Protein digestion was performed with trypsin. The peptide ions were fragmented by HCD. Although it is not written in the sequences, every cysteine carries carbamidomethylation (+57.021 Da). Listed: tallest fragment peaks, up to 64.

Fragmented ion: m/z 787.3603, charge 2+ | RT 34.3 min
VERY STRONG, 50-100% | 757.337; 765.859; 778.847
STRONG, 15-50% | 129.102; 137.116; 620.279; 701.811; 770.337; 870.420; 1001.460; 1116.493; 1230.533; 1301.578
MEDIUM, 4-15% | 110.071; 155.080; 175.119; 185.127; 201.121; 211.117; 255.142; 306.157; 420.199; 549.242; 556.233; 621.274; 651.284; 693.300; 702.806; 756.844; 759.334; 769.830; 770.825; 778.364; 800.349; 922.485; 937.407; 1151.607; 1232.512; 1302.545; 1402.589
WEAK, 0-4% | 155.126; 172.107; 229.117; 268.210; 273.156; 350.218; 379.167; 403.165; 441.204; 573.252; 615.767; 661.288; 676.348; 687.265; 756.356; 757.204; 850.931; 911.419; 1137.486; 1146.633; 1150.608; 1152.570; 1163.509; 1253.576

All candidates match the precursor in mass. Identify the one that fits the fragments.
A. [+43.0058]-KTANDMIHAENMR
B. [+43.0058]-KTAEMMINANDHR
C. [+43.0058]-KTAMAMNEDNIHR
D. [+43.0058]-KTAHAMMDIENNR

Answer: A
Matched b and y fragment ions: 18 for A, 8 for B, 8 for C and 8 for D.

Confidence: 99%
Peak assignments: 110.071 (H immonium), 172.107 (b1), 175.119 (y1), 255.142 (b2-H2O), 273.156 (b2), 306.157 (y2), 379.167 (y6++), 420.199 (y3), 441.204 (b4-NH3), 549.242 (y4), 556.233 (b5-NH3), 573.252 (b5), 615.767 (y10++), 620.279 (y5), 651.284 (y11++), 687.265 (b6-NH3), 693.300 (y12-NH3++), 701.811 (y12++), 757.337 (y6), 778.364 (precursor-H2O++), 778.847 (precursor-NH3++), 800.349 (b7-NH3), 870.420 (y7), 937.407 (b8-NH3), 1001.460 (y8), 1116.493 (y9), 1137.486 (b10-NH3), 1230.533 (y10), 1301.578 (y11), 1402.589 (y12)